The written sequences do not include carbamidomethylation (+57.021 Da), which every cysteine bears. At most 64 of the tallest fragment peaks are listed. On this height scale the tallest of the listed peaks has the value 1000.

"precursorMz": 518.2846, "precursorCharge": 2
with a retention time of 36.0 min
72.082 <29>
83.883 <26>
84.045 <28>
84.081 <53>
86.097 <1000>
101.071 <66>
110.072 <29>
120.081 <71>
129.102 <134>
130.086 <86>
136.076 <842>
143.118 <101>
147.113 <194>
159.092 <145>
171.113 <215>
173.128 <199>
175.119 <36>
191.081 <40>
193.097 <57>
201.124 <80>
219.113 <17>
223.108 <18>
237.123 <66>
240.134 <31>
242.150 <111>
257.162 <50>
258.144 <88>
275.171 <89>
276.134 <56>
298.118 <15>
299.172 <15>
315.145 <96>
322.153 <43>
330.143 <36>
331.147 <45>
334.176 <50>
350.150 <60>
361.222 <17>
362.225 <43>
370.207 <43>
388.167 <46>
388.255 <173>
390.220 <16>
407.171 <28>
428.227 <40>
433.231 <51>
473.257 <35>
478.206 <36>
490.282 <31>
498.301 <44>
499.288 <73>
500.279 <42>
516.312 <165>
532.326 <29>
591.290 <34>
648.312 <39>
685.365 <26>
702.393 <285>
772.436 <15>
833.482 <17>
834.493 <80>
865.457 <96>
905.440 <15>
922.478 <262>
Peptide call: LGYWQLQK, high
Chemical formula: C50H74N12O12 | Monoisotopic mass: 1034.5549 Da | Error: -0.3 ppm | Protein: Uncharacterized protein (PSYICH_LOCUS5207, A0A9P0CP38) | Organism: Psylliodes chrysocephalus | Observed mass: 1034.555 Da | Residues the ladder does not order: none
Peak annotations:
84.045 Imm-Q-NH3
84.081 Imm-K-NH3
86.097 Imm-L/I
101.071 Imm-Q
129.102 y1-H2O
130.086 y1-NH3
136.076 Imm-Y
143.118 a2
147.113 y1
159.092 Imm-W
171.113 b2
242.150 int(QL)
257.162 y2-H2O
258.144 y2-NH3
275.171 y2
315.145 int(WQ)
322.153 int(YW-CO)
334.176 b3
350.150 int(YW)
370.207 int(QLQ)
388.255 y3
407.171 int(GYW)
428.227 int(WQL)
433.231 y6++
478.206 int(YWQ)
498.301 y4-H2O
499.288 y4-NH3
516.312 y4
591.290 int(YWQL)
648.312 b5
685.365 y5-NH3
702.393 y5
865.457 y6
922.478 y7

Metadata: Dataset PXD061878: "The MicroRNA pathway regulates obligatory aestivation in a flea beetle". In terms of species, the sample is from Psylliodes chrysocephalus. Sample details: material: whole body, adult females (pool of 4). Proteolysis was carried out with trypsin. Spectra were acquired by HCD fragmentation; the instrument was Q Exactive.